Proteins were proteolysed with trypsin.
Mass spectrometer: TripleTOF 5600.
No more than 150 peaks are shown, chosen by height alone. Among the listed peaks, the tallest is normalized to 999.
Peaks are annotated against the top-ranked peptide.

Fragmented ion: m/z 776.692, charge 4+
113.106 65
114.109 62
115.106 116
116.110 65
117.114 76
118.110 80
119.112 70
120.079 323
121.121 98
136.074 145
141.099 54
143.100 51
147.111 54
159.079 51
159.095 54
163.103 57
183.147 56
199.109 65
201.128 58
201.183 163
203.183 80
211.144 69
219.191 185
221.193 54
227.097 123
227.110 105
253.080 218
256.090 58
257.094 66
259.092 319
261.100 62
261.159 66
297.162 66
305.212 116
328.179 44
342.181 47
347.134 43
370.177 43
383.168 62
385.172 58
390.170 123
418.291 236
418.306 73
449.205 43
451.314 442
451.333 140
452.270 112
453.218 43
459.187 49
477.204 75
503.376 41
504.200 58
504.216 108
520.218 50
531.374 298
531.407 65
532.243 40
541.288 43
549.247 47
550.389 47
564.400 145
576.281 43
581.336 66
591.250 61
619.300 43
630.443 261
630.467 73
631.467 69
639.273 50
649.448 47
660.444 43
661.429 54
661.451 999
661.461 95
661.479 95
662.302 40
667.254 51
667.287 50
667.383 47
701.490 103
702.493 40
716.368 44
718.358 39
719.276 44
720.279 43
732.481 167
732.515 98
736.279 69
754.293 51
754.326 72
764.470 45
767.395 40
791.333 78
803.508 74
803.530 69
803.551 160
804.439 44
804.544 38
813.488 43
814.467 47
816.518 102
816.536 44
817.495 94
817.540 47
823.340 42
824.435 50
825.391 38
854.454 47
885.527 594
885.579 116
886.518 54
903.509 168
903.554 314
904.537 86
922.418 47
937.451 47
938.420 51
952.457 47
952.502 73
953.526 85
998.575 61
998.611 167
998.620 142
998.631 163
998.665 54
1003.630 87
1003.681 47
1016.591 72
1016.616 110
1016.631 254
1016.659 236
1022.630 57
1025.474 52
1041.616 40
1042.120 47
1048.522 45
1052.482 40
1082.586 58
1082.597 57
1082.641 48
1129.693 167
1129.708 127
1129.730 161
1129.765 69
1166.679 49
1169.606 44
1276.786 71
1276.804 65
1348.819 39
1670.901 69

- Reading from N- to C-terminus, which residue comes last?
  K = lysine.

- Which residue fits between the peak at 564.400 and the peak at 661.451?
  Between the peaks lies a gap of 97.051, matching proline (P), for which the residue mass is 97.053.

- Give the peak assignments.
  {"451.314": "y1 +K(itraq8)", "564.400": "y2 +L", "661.451": "y3 +P", "732.481": "y4 +A", "803.530": "y5 +A", "1003.630": "y7 +SI", "418.291": "b1 +(itraq8)-I", "531.374": "b2 +L", "630.443": "b3 +V", "701.490": "b4 +A", "816.518": "b5 +D", "903.554": "b6 +S", "1016.631": "b7 +I", "1129.708": "b8 +L", "1276.786": "b9 +F", "885.527": "b6-H2O", "998.620": "b7-H2O", "503.376": "a2", "385.172": "int ASPE", "136.074": "imm. Y", "305.212": "tag ion", "113.106": "tag reporter", "114.109": "tag reporter", "115.106": "tag reporter", "116.110": "tag reporter", "117.114": "tag reporter", "118.110": "tag reporter", "119.112": "tag reporter", "121.121": "tag reporter", "702.493": "b4 iso1"}

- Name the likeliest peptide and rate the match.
  (itraq8)-ILVADSILFASPEYNYSIAAPLK(itraq8)
Chance of being right: 99%

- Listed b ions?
  b1, b2, b3, b4, b5, b6, b7, b8 and b9.

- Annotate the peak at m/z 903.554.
  m/z 903.554 = b6; the first 6 residues (ILVADS), charge 1+.

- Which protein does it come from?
  NAD(P)H dehydrogenase (quinone) (Ahy_A05g022130, A0A445CZQ9), residues 79 to 101; the same sequence is also encoded elsewhere (other genes: 1).

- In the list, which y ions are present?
  y1, y2, y3, y4, y5 and y7.